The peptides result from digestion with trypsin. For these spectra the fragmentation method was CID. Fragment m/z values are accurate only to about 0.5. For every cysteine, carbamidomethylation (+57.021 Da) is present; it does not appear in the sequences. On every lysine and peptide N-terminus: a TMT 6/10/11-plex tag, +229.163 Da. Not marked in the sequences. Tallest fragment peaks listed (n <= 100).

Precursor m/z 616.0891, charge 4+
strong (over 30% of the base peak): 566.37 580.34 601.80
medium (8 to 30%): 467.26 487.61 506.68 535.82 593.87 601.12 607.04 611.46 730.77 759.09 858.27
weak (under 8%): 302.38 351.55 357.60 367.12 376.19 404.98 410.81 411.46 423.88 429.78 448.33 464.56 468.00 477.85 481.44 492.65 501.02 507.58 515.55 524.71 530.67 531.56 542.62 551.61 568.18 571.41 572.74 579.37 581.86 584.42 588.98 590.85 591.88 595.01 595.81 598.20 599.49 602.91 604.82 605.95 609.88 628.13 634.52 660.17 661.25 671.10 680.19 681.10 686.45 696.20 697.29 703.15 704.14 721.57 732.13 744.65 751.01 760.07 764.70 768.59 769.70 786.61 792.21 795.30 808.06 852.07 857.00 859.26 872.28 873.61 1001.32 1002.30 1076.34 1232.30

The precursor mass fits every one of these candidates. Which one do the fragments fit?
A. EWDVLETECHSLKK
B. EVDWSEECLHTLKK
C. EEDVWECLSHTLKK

EWDVLETECHSLKK, listed as A.

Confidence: firm
Fragment assignments: y11+++ 601.80, y5++ 535.82, y8+++ 487.61, b8-H2O++ or y6-H2O++ 607.04, prec-H2O++++ 611.46, y4++ 467.26, b4 759.09, y8++ 730.77, y9++ 795.30, b6 1001.32, y3++ 423.88, y7++ 680.19, b3 660.17, b4 13C 760.07, b5 872.28, y1 376.19, b6 13C 1002.30, b3 13C 661.25, y10++ 852.07, b10++ 764.70